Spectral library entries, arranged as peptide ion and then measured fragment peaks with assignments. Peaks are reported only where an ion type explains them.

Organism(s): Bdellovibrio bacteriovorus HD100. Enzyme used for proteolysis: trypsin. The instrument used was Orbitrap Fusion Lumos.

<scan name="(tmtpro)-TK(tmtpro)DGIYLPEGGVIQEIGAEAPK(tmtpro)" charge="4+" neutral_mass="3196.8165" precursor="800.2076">
<mz>243.133 274.690 341.144 440.214 451.319 477.300 548.372 562.352 619.409 643.883 700.424 748.451 813.473 841.979 870.493 876.502 920.026 976.569 1399.840</mz>
<intensity>6.43 4.06 7.66 5.73 18.35 4.45 82.03 9.33 18.07 26.56 100.00 6.27 12.04 5.15 46.09 9.06 62.40 9.60 11.84</intensity>
<ann>"internal-EI" "y2(2+)" "internal-PEGG" "internal-PEGGV" "y1" "b3(2+)" "y2" "b5(2+)" "y3" "b6(2+)" "b7(2+)" "y4" "b9(2+)" "b10(2+)" "b11(2+)" "y6" "b12(2+)" "b13(2+)" "b7"</ann>
</scan>
ID confidence: 0.99

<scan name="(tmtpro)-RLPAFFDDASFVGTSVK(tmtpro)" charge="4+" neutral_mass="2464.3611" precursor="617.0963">
<mz>120.080 305.213 389.243 451.319 550.387 576.324 633.841 634.343 637.420 669.360 703.870 704.371 712.876 786.410</mz>
<intensity>55.97 8.57 4.71 100.00 32.08 17.60 35.19 53.36 16.24 23.72 57.71 73.90 51.04 18.89</intensity>
<ann>"imm. F" "cleaved tag" "y5-H2O(2+)" "y1" "y2" "b7(2+)" "b8(2+)" "b8(2+)+i" "y3" "b9(2+)" "b10-H2O(2+)" "b10-H2O(2+)+i" "b10(2+)" "b11(2+)"</ann>
</scan>
ID confidence: 0.99

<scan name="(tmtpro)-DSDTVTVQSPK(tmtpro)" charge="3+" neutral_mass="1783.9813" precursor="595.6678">
<mz>201.123 216.098 274.690 305.214 420.241 451.320 548.373 622.300 635.405 705.337 723.348 745.454 746.437 763.462 794.419 804.406 822.415 905.452 923.463 1022.535</mz>
<intensity>7.01 6.27 25.61 7.98 17.91 42.04 100.00 40.36 35.08 21.42 74.37 7.22 13.61 12.59 8.51 7.01 32.23 51.32 28.08 6.36</intensity>
<ann>"internal-TV" "internal-QS" "y2(2+)" "cleaved tag" "b1" "y1" "y2" "b3" "y3" "b4-H2O" "b4" "y4-H2O" "y4-NH3" "y4" "a5" "b5-H2O" "b5" "b6-H2O" "b6" "b7"</ann>
</scan>
ID confidence: 0.99